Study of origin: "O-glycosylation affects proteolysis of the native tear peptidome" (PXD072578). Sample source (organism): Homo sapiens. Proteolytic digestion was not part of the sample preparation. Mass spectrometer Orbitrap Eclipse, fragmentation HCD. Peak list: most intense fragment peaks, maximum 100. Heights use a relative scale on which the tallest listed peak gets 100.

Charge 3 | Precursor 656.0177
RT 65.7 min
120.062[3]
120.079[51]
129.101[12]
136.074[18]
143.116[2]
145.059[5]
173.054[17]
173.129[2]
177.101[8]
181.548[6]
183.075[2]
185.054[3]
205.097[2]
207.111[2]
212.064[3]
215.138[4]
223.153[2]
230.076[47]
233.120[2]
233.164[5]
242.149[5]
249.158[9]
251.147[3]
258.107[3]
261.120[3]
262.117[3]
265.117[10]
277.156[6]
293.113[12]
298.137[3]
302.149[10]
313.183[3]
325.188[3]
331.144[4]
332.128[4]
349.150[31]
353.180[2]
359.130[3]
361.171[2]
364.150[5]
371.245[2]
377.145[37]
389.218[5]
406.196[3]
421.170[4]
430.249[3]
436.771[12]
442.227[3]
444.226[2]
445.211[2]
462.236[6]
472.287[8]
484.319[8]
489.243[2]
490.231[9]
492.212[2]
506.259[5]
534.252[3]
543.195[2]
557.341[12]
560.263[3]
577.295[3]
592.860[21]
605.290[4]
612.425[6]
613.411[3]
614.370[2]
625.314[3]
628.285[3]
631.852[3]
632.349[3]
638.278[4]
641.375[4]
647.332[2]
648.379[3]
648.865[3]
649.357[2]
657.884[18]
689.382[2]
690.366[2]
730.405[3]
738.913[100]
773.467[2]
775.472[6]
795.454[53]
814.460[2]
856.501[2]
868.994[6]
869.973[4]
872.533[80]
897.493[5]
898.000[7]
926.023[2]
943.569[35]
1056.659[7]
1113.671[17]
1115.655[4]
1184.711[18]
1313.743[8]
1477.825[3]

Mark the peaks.
| m/z | ion |
|---|---|
| 215.14 | y(2) +PV |
| 371.25 | y(3) +R |
| 484.32 | y(4) +L |
| 612.43 | y(5) +K |
| 775.47 | y(6) +Y |
| 872.53 | y(7) +P |
| 436.77 | y(7)^2 |
| 943.57 | y(8) +A |
| 472.29 | y(8)^2 |
| 1056.66 | y(9) +L |
| 1113.67 | y(10) +G |
| 557.34 | y(10)^2 |
| 1184.71 | y(11) +A |
| 592.86 | y(11)^2 |
| 1313.74 | y(12) +E |
| 738.91 | y(13)^2 +Y |
| 795.45 | y(14)^2 +I |
| 868.99 | y(15)^2 +F |
| 897.49 | y(16)^2 +G |
| 926.02 | y(17)^2 +G |
| 173.05 | b(2) +DG |
| 230.08 | b(3) +G |
| 377.15 | b(4) +F |
| 490.23 | b(5) +I |
| 648.38 | y(12)-H2O^2 |
| 648.87 | y(12)-NH3^2 |
| 730.41 | y(13)-NH3^2 |
| 212.06 | b(3)-H2O |
| 359.13 | b(4)-H2O |
| 145.06 | a(2) |
| 349.15 | a(4) |
| 462.24 | a(5) |
| 177.10 | internal GF-CO |
| 205.10 | internal GF |
| 242.15 | internal AGL |
| 249.16 | internal IY-CO |
| 258.11 | internal EAG |
| 261.12 | internal PY |
| 262.12 | internal GGF |
| 265.12 | internal YE-CO |
| 277.16 | internal IY |
| 293.11 | internal YE |
| 364.15 | internal YEA |
| 389.22 | internal PYK |
| 406.20 | internal IYE |
| 421.17 | internal YEAG |
| 120.08 | F immonium |
| 136.07 | Y immonium |
| 898.00 | y(16)^2 iso1 |

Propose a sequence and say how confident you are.
DGGFIYEAGLAPYKLRPV
ID confidence: 0.99

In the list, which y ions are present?
y2, y3, y4, y5, y6, y7, y8, y9, y10, y11, y12, y13, y14, y15, y16 and y17.